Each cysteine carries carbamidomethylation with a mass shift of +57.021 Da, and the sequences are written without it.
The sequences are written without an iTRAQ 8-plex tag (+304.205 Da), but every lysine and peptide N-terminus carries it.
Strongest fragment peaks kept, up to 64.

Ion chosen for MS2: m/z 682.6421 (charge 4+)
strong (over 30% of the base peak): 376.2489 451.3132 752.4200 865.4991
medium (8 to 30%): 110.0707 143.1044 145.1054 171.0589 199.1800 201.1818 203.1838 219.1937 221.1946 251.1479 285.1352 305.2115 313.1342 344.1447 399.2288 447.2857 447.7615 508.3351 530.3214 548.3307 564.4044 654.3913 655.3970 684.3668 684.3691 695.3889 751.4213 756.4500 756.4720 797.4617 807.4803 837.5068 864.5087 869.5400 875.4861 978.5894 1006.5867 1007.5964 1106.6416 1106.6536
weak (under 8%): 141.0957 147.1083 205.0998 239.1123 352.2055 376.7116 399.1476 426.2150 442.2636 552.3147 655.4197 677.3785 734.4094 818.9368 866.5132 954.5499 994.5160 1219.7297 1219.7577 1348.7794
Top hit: AATFGLILDDVSLTHLTFGK (0.99)
PTMs: only the fixed ones | Chemical formula: C112[13C]14H203N29[15N]2O35 | Theoretical neutral mass: 2726.5468 Da | Error: -2.8 ppm | Share of listed intensity explained: 56% | Cleavages seen: 15 of 19 | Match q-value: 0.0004 | Order taken from the database: D9-V11, S12-T14
Fragment annotation: 110.0707 Imm-H | 239.1123 int. TH | 251.1479 int. HL | 305.2115 intact tag | 344.1447 int. LDD | 376.2489 b1 | 447.2857 b2 | 451.3132 y1 | 508.3351 y2 | 530.3214 b3-H2O | 548.3307 b3 | 654.3913 y9^2+ | 655.3970 y3 | 677.3785 b4-H2O | 695.3889 b4 | 734.4094 b5-H2O | 752.4200 b5 | 756.4500 y4 | 818.9368 y12^2+ | 837.5068 a6 | 865.4991 b6 | 869.5400 y5 | 875.4861 y13^2+ | 978.5894 b7 | 1006.5867 y6

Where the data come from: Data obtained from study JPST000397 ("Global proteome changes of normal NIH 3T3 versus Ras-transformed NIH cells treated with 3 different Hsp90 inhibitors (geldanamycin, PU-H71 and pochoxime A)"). The sample is from Mus musculus. An isogenic pair of normal and Ras-transformed NIH-3T3 mouse fibroblasts was used to test how three chemically different Hsp90 inhibitors (geldanamycin, PU-H71, pochoxime A) change the proteome, and whether transformed cells are more sensitive. Cells were treated at IC25 doses or with DMSO for 24 h, and the eight conditions were multiplexed with iTRAQ 8-plex in three biological experiments, each fractionated before LC-MS/MS. Conditions of this sample: material: cultured fibroblast cells; time: 24 h treatment; medium: DMEM with 10% fetal bovine serum; mixed in run: normal NIH-3T3 and Ras-transformed NIH-3T3 cells treated with vehicle (DMSO), geldanamycin, PU-H71 or pochoxime A. Enzyme: trypsin. The instrument used was TripleTOF 5600.